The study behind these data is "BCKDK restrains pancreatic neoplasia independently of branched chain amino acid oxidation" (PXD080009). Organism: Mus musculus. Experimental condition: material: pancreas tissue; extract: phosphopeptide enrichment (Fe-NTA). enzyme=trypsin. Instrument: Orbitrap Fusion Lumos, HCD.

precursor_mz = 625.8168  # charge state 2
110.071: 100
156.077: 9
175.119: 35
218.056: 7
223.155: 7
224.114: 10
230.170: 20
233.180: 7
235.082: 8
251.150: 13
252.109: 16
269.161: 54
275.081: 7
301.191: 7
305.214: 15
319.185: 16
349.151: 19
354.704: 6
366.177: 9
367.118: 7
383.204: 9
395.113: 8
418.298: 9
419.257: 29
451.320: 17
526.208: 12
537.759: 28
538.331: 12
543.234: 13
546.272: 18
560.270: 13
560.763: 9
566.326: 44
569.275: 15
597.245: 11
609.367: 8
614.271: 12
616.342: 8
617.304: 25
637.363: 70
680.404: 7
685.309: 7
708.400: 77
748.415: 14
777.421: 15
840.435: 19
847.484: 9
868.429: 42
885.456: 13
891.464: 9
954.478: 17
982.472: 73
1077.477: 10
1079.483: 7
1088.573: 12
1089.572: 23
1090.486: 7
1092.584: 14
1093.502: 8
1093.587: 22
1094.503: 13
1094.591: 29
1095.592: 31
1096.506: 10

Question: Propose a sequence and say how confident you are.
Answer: (tmtpro)-NFAAC(cam)NHL [near certain]

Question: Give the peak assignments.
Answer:
110.07	imm H
224.11	internal NH-CO
251.15	y2-H2O
252.11	internal NH
269.16	y2
275.08	internal C(cam)N
305.21	cleaved tag
366.18	y3-NH3
383.20	y3
419.26	b1
526.21	y4-NH3
538.33	a2
543.23	y4
560.27	b7 2+
566.33	b2
597.25	y5-NH3
609.37	a3
614.27	y5
617.30	parent-NH3 2+
637.36	b3
680.40	a4
685.31	y6
708.40	b4
840.44	a5
868.43	b5
954.48	a6
982.47	b6